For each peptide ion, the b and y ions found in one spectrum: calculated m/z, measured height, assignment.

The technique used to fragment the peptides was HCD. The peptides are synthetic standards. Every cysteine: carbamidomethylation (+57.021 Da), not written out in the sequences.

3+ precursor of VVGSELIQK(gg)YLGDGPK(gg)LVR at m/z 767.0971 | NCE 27
{175.119, 10} [y1+]
{199.144, 29} [b2+]
{256.166, 5} [b3+]
{274.187, 6} [y2+]
{343.198, 4} [b4+]
{363.735, 4} [y5++]
{387.271, 4} [y3+]
{392.245, 8} [y6++]
{449.759, 2} [y7++]
{472.240, 3} [b5+]
{478.270, 8} [y8++]
{534.806, 8} [b9++]
{585.324, 6} [b6+]
{616.338, 4} [b10++]
{698.408, 5} [b7+]
{701.390, 11} [b12++]
{726.462, 6} [y5+]
{737.412, 14} [y11++]
{783.484, 35} [y6+]
{801.442, 20} [y12++]
{826.467, 3} [b8+]
{857.984, 25} [y13++]
{898.510, 11} [y7+]
{914.526, 15} [y14++]
{955.532, 59} [y8+]
{979.047, 8} [y15++]
{1022.563, 11} [y16++]
{1051.074, 100} [y17++]
{1068.616, 26} [y9+]
{1100.608, 11} [y18++]
{1231.679, 21} [y10+]
{1473.817, 8} [y11+]
{1601.876, 4} [y12+]

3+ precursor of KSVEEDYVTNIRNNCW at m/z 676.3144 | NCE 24
{205.097, 47} [y1+]
{216.134, 1} [b2+]
{315.203, 1} [b3+]
{365.128, 20} [y2+]
{426.193, 5} [b7++]
{431.703, 2} [y6++]
{444.245, 3} [b4+]
{475.727, 7} [b8++]
{479.171, 2} [y3+]
{488.725, 2} [y7++]
{526.251, 16} [b9++]
{539.248, 9} [y8++]
{573.288, 3} [b5+]
{583.272, 3} [b10++]
{588.783, 1} [y9++]
{639.814, 3} [b11++]
{670.314, 16} [y10++]
{688.315, 24} [b6+]
{717.865, 20} [b12++]
{749.315, 34} [y5+]
{774.886, 14} [b13++]
{831.908, 48} [b14++]
{851.378, 64} [b7+]
{862.399, 15} [y6+]
{911.923, 100} [b15++]
{950.447, 37} [b8+]
{976.442, 21} [y7+]
{1051.494, 7} [b9+]
{1077.489, 21} [y8+]
{1165.537, 6} [b10+]

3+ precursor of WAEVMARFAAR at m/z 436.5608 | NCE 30
{175.119, 8} [y1+]
{258.124, 2} [b2+]
{346.204, 3} [y6++]
{411.724, 10} [y7++]
{461.258, 27} [y8++]
{464.262, 3} [y4+]
{525.779, 54} [y9++]
{561.298, 100} [y10++]